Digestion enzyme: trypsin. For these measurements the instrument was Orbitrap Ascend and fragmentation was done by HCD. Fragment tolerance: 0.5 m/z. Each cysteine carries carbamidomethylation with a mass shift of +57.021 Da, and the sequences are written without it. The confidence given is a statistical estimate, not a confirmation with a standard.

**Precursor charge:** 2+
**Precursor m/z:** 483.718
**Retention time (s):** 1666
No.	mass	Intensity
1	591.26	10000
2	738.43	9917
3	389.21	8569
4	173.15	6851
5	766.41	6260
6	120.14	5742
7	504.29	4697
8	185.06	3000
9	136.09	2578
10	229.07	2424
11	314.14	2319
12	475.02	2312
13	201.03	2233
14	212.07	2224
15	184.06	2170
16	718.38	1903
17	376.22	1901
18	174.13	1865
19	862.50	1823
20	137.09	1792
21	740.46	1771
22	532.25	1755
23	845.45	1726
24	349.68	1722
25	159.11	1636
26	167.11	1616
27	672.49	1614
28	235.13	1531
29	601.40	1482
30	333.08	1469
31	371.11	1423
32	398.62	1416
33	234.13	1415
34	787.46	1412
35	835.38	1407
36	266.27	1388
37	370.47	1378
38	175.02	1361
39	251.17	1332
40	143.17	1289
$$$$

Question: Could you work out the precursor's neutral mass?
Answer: 965.421 Da. Working: subtract the proton mass 1.00728 from the m/z, then multiply by 2.

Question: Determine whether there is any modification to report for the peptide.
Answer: Yes. Present: a heavy SILAC label on R8.

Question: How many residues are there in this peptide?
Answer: Peptide length = 8 residues.

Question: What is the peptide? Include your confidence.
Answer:
#1 NNFSDGFR(+10.01) - near certain, 99%

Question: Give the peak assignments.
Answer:
| m/z | ion |
|---|---|
| 120.14 | imm. F |
| 167.11 | y1-H2O+ |
| 185.06 | y1+ |
| 201.03 | a2+ |
| 212.07 | b2-NH3+ |
| 229.07 | b2+ |
| 314.14 | y2-H2O+ |
| 371.11 | y3-H2O+ |
| 376.22 | b3+ |
| 389.21 | y3+ |
| 504.29 | y4+ |
| 591.26 | y5+ |
| 738.43 | y6+ |
| 835.38 | y7-NH3+ |

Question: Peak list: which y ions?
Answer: y1, y3, y4, y5 and y6.

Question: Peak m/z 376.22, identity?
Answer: The peak at m/z 376.22 is assigned to b3+, which represents the first 3 residues (NNF), charge 1+.

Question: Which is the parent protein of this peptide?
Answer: Phosphatidylinositol-3-phosphatase SAC1 (SACM1L, Q9NTJ5), residues 484 to 491.

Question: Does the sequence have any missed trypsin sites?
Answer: There are none.